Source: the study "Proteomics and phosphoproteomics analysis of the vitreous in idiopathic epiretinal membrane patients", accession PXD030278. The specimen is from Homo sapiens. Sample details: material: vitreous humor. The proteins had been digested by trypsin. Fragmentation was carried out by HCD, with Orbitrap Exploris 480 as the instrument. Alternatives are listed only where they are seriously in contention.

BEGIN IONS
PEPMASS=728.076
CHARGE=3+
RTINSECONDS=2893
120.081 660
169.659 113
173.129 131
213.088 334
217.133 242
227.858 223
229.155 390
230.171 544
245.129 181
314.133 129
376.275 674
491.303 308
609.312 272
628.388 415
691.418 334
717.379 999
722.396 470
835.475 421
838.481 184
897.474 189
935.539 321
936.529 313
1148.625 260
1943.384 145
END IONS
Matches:
  [TMT6plex]-SYEIITPDVPFTVDK[TMT6plex] (very high, 99%)
Molecular formula: C96[13C]8H162N18[15N]2O30
Intensity explained: 68%
Cleavages seen: 10 of 14
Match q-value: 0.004
Protein: Calsyntenin-1 (CLSTN1, O94985)
Precursor neutral mass: 2181.206 Da
Cleavage: one end was not made by the enzyme
Ion assignments: y1 at 376.275, Imm-F at 120.081, whole tag at 230.171, b4 at 722.396, b5 at 835.475, internal PD at 213.088, y4 at 691.418, y6 at 935.539, b6 at 936.529, y2 at 491.303, b3 at 609.312, b8 at 1148.625, internal PF-CO at 217.133, y5 at 838.481, internal PF at 245.129, internal TPD at 314.133